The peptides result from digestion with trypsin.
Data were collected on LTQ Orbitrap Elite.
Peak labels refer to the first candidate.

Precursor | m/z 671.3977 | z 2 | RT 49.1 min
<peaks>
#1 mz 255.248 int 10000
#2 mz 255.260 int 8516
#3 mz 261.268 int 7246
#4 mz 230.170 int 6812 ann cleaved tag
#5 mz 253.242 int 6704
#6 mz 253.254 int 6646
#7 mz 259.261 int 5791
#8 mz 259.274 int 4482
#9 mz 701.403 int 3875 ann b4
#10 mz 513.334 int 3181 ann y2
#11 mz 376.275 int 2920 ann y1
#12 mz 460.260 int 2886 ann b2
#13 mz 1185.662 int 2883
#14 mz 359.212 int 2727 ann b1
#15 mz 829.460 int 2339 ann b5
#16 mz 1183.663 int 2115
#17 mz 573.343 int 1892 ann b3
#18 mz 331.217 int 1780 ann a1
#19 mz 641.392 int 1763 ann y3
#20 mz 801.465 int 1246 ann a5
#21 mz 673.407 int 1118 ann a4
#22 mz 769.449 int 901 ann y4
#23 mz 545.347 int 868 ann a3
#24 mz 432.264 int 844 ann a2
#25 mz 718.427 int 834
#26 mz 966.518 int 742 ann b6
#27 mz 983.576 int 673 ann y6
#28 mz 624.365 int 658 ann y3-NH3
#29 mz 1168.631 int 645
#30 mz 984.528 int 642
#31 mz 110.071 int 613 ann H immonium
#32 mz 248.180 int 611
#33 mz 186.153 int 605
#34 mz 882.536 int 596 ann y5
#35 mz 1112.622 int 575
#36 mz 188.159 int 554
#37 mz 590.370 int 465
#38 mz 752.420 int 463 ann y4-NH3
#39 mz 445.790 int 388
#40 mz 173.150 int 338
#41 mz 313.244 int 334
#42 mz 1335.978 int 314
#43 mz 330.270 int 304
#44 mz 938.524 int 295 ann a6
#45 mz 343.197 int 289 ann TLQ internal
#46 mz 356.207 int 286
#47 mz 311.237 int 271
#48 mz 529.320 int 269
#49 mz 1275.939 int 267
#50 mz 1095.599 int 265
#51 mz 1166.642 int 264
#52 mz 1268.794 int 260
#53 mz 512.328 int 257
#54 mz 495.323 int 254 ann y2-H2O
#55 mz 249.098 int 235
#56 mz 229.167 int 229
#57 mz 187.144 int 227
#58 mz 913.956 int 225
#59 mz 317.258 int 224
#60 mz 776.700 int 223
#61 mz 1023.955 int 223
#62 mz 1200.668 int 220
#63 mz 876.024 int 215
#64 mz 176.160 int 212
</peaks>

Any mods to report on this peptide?
Yes, the peptide has a TMT 6/10/11-plex tag on the N-terminus and a TMT 6/10/11-plex tag on K7.

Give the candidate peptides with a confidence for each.
[+229.1629]-ETLQQHK[+229.1629]
Reliability: very high

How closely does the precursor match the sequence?
The m/z should be 671.3982 in theory, so the error is -0.7 ppm.

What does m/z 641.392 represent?
The peak at m/z 641.392 is y3: the last 3 residues (QHK), charge 1+.

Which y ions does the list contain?
y1, y2, y3, y4, y5 and y6.

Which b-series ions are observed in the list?
b1, b2, b3, b4, b5 and b6.